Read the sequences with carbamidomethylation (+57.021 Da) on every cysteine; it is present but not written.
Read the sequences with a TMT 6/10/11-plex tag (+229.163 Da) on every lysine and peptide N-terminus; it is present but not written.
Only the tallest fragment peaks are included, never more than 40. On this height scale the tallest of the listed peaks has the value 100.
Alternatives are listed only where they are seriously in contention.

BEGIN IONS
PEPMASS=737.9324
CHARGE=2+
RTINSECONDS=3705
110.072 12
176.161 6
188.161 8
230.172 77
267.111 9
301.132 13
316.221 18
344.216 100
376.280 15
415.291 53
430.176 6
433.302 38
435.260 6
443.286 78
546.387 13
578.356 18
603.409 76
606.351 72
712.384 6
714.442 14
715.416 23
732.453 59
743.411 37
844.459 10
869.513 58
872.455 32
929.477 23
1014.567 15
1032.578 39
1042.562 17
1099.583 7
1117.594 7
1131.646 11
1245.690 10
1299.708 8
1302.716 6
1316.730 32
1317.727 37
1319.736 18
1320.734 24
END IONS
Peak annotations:
m/z 376.280: y1 +K
m/z 433.302: y2 +G
m/z 546.387: y3 +L
m/z 603.409: y4 +G
m/z 732.453: y5 +E
m/z 869.513: y6 +H
m/z 435.260: y6^2
m/z 1032.578: y7 +Y
m/z 1131.646: y8 +V
m/z 344.216: b1 +N
m/z 443.286: b2 +V
m/z 606.351: b3 +Y
m/z 743.411: b4 +H
m/z 872.455: b5 +E
m/z 929.477: b6 +G
m/z 1042.562: b7 +L
m/z 1099.583: b8 +G
m/z 714.442: y5-H2O
m/z 1014.567: y7-H2O
m/z 316.221: a1
m/z 415.291: a2
m/z 578.356: a3
m/z 715.416: a4
m/z 844.459: a5
m/z 267.111: int HE
m/z 301.132: int YH
m/z 430.176: int YHE
m/z 110.072: H immonium
m/z 230.172: whole tag
Candidates, best first: {"NVYHEGLGK": "99%"}
Molecular formula: C61[13C]8H109N15[15N]2O18
Error: +10.6 ppm
Explained intensity: 86%
Bond coverage: 8 of 8
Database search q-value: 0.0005
From protein: Alanine--glyoxylate transaminase (Dhaf_4850, B8G0A9)
Taxon: Desulfitobacterium hafniense
Precursor neutral mass: 1473.850 Da
Residues the ladder does not order: none

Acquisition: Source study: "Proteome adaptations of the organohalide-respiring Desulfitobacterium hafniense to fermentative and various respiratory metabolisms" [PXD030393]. Taxon: Desulfitobacterium hafniense DCB-2. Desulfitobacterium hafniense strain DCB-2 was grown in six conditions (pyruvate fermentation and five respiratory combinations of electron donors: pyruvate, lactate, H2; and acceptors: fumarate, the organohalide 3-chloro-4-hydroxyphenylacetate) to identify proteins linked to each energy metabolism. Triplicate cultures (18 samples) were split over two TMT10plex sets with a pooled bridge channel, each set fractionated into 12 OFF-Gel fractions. Digestion was done with trypsin. Fragmentation was carried out by HCD, with Orbitrap Fusion Lumos as the instrument.